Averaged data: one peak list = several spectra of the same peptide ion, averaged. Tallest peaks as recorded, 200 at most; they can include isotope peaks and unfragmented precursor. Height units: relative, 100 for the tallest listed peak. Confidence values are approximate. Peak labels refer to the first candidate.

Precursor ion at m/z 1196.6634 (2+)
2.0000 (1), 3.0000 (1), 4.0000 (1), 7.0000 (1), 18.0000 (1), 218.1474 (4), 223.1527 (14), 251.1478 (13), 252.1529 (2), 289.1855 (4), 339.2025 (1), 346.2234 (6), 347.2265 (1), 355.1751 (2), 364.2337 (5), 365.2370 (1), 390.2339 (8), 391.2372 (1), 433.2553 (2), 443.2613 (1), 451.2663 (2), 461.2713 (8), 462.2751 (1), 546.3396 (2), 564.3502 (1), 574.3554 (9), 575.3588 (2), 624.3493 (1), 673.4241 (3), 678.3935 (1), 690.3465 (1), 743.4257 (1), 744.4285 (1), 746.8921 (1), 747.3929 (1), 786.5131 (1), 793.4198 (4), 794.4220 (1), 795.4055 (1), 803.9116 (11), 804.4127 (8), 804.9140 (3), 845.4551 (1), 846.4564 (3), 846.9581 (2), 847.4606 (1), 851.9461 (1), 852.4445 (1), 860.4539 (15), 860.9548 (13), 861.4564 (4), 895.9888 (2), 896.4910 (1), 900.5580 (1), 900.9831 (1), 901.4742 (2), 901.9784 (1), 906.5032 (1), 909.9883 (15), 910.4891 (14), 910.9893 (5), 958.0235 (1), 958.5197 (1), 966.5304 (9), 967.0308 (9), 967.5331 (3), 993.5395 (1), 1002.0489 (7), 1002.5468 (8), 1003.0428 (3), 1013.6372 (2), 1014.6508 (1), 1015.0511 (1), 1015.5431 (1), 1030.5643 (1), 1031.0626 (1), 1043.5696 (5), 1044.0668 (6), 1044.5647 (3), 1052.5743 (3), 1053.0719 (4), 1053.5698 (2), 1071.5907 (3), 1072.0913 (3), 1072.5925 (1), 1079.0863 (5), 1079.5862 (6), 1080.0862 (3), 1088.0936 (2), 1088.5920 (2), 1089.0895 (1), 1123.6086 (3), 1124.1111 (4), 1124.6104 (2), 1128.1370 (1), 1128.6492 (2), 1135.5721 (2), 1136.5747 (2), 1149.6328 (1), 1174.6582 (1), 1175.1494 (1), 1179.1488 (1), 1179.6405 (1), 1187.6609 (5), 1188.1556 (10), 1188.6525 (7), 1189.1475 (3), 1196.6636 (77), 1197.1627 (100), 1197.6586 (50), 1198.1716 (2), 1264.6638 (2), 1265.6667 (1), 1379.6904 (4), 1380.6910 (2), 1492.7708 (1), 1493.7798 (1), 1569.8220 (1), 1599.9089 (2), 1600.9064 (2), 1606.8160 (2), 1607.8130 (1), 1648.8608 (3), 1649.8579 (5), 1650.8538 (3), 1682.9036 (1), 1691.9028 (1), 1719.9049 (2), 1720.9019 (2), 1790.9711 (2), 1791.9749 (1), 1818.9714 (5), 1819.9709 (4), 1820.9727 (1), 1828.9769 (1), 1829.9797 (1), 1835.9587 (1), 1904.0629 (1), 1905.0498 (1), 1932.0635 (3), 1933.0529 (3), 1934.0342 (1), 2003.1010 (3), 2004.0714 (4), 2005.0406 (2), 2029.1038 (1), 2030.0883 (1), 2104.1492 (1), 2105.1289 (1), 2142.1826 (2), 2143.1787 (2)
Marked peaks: 218.1474 y2 +AK | 289.1855 y3 +A | 390.2339 y4 +T | 461.2713 y5 +A | 574.3554 y6 +L | 673.4241 y7 +V | 786.5131 y8 +L | 900.5580 y9 +N | 1013.6372 y10 +L | 1599.9089 y15 | 1828.9769 y17 +ND | 2029.1038 y19 +SI | 1015.0511 y19^2 | 2142.1826 y20 +I | 1071.5907 y20^2 | 1128.1370 y21^2 +I | 251.1478 b2 +HI | 364.2337 b3 +I | 451.2663 b4 +S | 564.3502 b5 +I | 678.3935 b6 +N | 793.4198 b7 +D | 906.5032 b8 +L | 993.5395 b9 +S | 1149.6328 b10 +R | 1264.6638 b11 +D | 1379.6904 b12 +D | 690.3465 b12^2 | 1492.7708 b13 +L | 746.8921 b13^2 | 1606.8160 b14 +N | 803.9116 b14^2 | 1719.9049 b15 +L | 860.4539 b15^2 | 1818.9714 b16 +V | 909.9883 b16^2 | 1932.0635 b17 +L | 966.5304 b17^2 | 2003.1010 b18 +A | 1002.0489 b18^2 | 2104.1492 b19 +T | 1052.5743 b19^2 | 1088.0936 b20^2 +A | 1123.6086 b21^2 +A | 443.2613 y5-H2O | 346.2234 b3-H2O | 433.2553 b4-H2O | 546.3396 b5-H2O | 795.4055 b14-NH3^2 | 851.9461 b15-NH3^2 | 900.9831 b16-H2O^2 | 901.4742 b16-NH3^2 | 958.0235 b17-NH3^2 | 1043.5696 b19-H2O^2 | 1079.0863 b20-H2O^2 | 223.1527 a2 | 1691.9028 a15 | 1790.9711 a16 | 1904.0629 a17 | 1187.6609 parent-H2O^2 | 1188.1556 parent-NH3^2 | 1196.6636 parent^2 | 252.1529 b2 isotope | 347.2265 b3-H2O isotope | 365.2370 b3 isotope | 391.2372 y4 isotope | 462.2751 y5 isotope | 575.3588 y6 isotope | 747.3929 b13^2 isotope | 794.4220 b7 isotope | 804.4127 b14^2 isotope | 804.9140 b14^2 2nd isotope | 852.4445 b15-NH3^2 isotope | 860.9548 b15^2 isotope | 861.4564 b15^2 2nd isotope | 901.9784 b16-NH3^2 isotope | 910.4891 b16^2 isotope | 910.9893 b16^2 2nd isotope | 958.5197 b17-NH3^2 isotope | 967.0308 b17^2 isotope | 967.5331 b17^2 2nd isotope | 1002.5468 b18^2 isotope | 1003.0428 b18^2 2nd isotope | 1014.6508 y10 isotope | 1015.5431 y19^2 isotope | 1044.0668 b19-H2O^2 isotope | 1044.5647 b19-H2O^2 2nd isotope | 1053.0719 b19^2 isotope | 1053.5698 b19^2 2nd isotope | 1072.0913 y20^2 isotope | 1072.5925 y20^2 2nd isotope | 1079.5862 b20-H2O^2 isotope | 1080.0862 b20-H2O^2 2nd isotope | 1088.5920 b20^2 isotope | 1089.0895 b20^2 2nd isotope | 1124.1111 b21^2 isotope | 1124.6104 b21^2 2nd isotope | 1128.6492 y21^2 isotope | 1188.6525 parent-NH3^2 isotope | 1189.1475 parent-NH3^2 2nd isotope | 1197.1627 parent^2 isotope | 1197.6586 parent^2 2nd isotope | 1198.1716 parent^2 3rd isotope | 1265.6667 b11 isotope | 1380.6910 b12 isotope | 1493.7798 b13 isotope | 1600.9064 y15 isotope | 1607.8130 b14 isotope | 1720.9019 b15 isotope | 1791.9749 a16 isotope | 1819.9709 b16 isotope | 1820.9727 b16 2nd isotope | 1829.9797 y17 isotope | 1905.0498 a17 isotope | 1933.0529 b17 isotope | 1934.0342 b17 2nd isotope | 2004.0714 b18 isotope | 2030.0883 y19 isotope | 2105.1289 b19 isotope | 2143.1787 y20 isotope
Best hit: HIISINDLSRDDLNLVLATAAK
Probability correct: 99%
Protein match: Aspartate carbamoyltransferase catalytic subunit (pyrB, P0A786); Location: 9-30

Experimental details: The origin of the sample is Escherichia coli. Fragmentation = HCD.